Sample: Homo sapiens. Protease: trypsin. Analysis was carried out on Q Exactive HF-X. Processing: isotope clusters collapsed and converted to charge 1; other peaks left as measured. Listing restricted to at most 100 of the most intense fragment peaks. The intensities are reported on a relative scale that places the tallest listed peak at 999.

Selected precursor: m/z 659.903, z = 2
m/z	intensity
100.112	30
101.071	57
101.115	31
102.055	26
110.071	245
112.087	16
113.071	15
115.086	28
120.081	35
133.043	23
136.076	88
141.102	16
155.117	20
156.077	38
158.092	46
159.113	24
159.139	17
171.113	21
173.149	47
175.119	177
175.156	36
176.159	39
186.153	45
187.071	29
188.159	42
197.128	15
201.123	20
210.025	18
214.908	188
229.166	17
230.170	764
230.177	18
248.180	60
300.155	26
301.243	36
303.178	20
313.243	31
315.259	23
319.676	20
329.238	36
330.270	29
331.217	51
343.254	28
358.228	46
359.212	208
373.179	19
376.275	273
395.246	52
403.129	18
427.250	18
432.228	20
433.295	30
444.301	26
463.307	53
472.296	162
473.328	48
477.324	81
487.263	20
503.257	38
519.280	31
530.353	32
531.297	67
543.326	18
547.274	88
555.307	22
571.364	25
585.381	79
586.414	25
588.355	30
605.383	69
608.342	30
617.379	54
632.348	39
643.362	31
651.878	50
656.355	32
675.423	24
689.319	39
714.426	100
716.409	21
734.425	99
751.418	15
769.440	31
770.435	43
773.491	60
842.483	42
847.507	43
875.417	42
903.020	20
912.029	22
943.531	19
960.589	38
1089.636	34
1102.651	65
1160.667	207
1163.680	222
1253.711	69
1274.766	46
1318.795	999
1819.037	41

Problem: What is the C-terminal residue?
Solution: Lysine, K.

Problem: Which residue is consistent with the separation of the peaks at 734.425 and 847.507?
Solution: The spacing comes out at 113.082. That corresponds to leucine or isoleucine (L/I), residue mass 113.084.

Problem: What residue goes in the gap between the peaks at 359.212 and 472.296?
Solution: They sit 113.084 apart, and that matches leucine or isoleucine (L/I) (residue mass 113.084).

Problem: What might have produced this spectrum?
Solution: (+229.16)-ELIEQTK(+229.16)
Est. probability: 99%

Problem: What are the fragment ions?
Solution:
1318.795	parent
230.170	cleaved tag
376.275	y1
359.212	b1
472.296	b2
714.426	b4
734.425	y4
477.324	y2
585.381	b3
605.383	y3
101.071	Q immonium
331.217	a1
847.507	y5
842.483	b5
960.589	y6
588.355	y3-NH3
444.301	a2
102.055	E immonium
716.409	y4-H2O
943.531	b6

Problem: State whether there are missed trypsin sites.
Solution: No missed sites.

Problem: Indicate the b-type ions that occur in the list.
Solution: b1, b2, b3, b4, b5 and b6.